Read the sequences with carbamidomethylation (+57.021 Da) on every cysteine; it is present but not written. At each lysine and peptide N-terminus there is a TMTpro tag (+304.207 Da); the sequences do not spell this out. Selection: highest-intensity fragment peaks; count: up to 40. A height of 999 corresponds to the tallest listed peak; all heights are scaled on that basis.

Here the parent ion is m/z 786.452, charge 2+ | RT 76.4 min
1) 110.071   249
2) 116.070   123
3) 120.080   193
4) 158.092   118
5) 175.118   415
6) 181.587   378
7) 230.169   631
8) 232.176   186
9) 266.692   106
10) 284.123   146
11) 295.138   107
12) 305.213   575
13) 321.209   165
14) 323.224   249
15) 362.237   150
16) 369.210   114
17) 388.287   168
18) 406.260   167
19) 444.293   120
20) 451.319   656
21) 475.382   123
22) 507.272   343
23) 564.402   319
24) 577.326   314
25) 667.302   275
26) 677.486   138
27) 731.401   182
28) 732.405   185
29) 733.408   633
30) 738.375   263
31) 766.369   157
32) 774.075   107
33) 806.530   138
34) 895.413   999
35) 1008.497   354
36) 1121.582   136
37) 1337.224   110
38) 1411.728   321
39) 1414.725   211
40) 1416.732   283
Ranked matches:
1. SDCVEILK: 99%
Modified residues: only the fixed ones
Formula: C56[13C]14H120N12[15N]4O21S
Calculated mass: 1570.8886 Da
Matched intensity: 42%
Bond coverage: 6 of 7
Taxon: Mus musculus
Order taken from the database: S1-D2
Identified fragments: 895.413 b5, 451.319 y1, 305.213 cleaved tag, 1008.497 b6, 507.272 b2, 564.402 y2, 667.302 b3, 738.375 a4, 766.369 b4, 677.486 y3, 806.530 y4, 1121.582 b7, 444.293 y5-H2O^2

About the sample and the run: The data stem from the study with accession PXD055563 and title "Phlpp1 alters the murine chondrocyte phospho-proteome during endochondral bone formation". The sample analysed here came from Mus musculus. Digested with trypsin. MS/MS acquired on Orbitrap Fusion Lumos.